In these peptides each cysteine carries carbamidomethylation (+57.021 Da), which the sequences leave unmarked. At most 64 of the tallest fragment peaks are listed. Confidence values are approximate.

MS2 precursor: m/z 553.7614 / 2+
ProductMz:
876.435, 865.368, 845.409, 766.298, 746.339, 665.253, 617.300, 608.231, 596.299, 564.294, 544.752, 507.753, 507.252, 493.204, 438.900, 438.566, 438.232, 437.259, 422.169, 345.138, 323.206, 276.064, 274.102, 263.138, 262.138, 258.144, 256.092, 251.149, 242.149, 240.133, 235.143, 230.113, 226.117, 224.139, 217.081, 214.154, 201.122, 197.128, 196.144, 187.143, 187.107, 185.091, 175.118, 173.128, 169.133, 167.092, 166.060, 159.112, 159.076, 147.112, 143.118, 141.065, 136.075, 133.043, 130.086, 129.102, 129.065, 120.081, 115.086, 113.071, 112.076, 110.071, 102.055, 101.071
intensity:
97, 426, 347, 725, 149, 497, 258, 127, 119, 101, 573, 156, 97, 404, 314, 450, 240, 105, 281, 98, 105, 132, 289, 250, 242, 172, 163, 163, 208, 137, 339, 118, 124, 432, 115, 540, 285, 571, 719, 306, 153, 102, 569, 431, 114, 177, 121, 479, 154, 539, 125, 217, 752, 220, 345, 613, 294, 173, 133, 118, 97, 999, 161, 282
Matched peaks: 101.071 a1 | 129.102 y1-H2O | 130.086 y1-NH3 | 133.043 immonium C(cam) | 147.112 y1 | 214.154 a2 | 224.139 b2-H2O | 240.133 int. VTG-H2O | 242.149 b2 | 256.092 int. TGD-H2O | 258.144 int. VTG | 262.138 y2 | 274.102 int. TGD | 323.206 b3-H2O | 345.138 int. TGDA | 422.169 y3 | 493.204 y4 | 544.752 precursor-H2O++ | 596.299 b6-H2O | 608.231 y5 | 665.253 y6 | 766.298 y7 | 865.368 y8
Putative IDs:
  QLVTGDACDK 99%
Chemical formula: C44H75N13O18S
Mass error: +0.8 ppm
Order not fixed by the main ion series: Q1-L2

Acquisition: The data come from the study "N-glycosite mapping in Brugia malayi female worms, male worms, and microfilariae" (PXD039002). Species of origin: Brugia malayi. The protease here was trypsin. The peptide ions were fragmented by HCD; the mass spectrometer was Q Exactive.